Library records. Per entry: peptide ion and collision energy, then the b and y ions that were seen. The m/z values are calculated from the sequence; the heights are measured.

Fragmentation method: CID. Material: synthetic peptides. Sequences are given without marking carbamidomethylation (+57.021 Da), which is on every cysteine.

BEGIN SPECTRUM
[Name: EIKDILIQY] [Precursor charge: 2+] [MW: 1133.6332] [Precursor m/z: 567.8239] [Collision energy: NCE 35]
mz,Abundance,Ion
182.0812,402,y1
243.1339,54,b2
310.1397,999,y2
356.7156,22,b6(2+)
371.2289,22,b3
413.2577,76,b7(2+)
423.2238,380,y3
446.7606,33,y7(2+)
477.2870,608,b8(2+)
486.2558,217,b4
503.3026,22,y8(2+)
536.3079,304,y4
599.3399,119,b5
649.3920,11,y5
712.4240,282,b6
764.4189,76,y6
825.5081,912,b7
892.5139,119,y7
953.5666,489,b8
END SPECTRUM

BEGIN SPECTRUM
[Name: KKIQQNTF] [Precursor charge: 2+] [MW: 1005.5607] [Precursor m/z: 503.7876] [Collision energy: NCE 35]
mz,Abundance,Ion
166.0863,171,y1
257.1972,143,b2
267.1339,371,y2
370.2813,371,b3
370.7243,114,b6(2+)
381.1768,143,y3
421.2481,999,b7(2+)
439.7402,57,y7(2+)
498.3398,228,b4
626.3984,342,b5
637.2940,228,y5
740.4413,314,b6
750.3781,200,y6
841.4890,228,b7
878.4730,200,y7
END SPECTRUM

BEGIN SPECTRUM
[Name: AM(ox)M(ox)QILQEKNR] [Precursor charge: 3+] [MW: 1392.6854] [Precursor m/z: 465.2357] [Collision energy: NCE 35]
mz,Abundance,Ion
219.0798,93,b2
273.6534,12,y4(2+)
289.1619,23,y2
337.6826,46,y5(2+)
366.1152,23,b3
394.2247,139,y6(2+)
417.2568,46,y3
450.7667,81,y7(2+)
494.1738,23,b4
514.7960,139,y8(2+)
546.2994,58,y4
588.3137,999,y9(2+)
607.2578,93,b5
661.8314,70,y10(2+)
674.3580,58,y5
720.3419,23,b6
787.4421,12,y6
END SPECTRUM

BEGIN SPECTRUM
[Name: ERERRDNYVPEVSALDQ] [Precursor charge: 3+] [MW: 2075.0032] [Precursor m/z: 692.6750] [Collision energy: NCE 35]
mz,Abundance,Ion
262.1034,150,y2
421.7150,150,b6(2+)
533.2566,50,y5
560.2681,50,b8(2+)
609.8024,300,b9(2+)
632.3250,100,y6
722.8500,300,b11(2+)
772.3842,250,b12(2+)
831.4157,100,y14(2+)
842.4227,300,b6
851.4188,750,b14(2+)
858.4203,250,y8
907.9608,999,b15(2+)
956.4656,500,b7
957.4888,300,y9
965.4743,900,b16(2+)
END SPECTRUM

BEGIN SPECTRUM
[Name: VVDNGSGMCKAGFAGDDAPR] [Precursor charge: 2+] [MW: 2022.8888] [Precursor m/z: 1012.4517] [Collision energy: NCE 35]
mz,Abundance,Ion
343.2088,310,y3
458.2358,270,y4
485.2354,10,b5
572.2675,10,b6
573.2627,30,y5
630.2842,170,y6
632.7906,20,y12(2+)
698.3109,20,y13(2+)
701.3213,230,y7
726.8215,20,y14(2+)
760.3294,20,b8
770.3376,70,y15(2+)
798.8483,160,y16(2+)
848.3897,190,y8
855.8698,999,y17(2+)
905.4112,599,y9
913.3832,360,y18(2+)
920.3600,20,b9
925.3958,20,b19(2+)
962.9174,40,y19(2+)
976.4483,490,y10
1048.4551,40,b10
1104.5432,160,y11
1119.4922,150,b11
1176.5135,30,b12
1264.5739,180,y12
1323.5820,60,b13
1394.6191,30,b14
1395.6144,80,y13
1452.6359,100,y14
1539.6678,40,y15
1566.6675,190,b16
1596.6893,20,y16
1681.6945,230,b17
1752.7316,30,b18
END SPECTRUM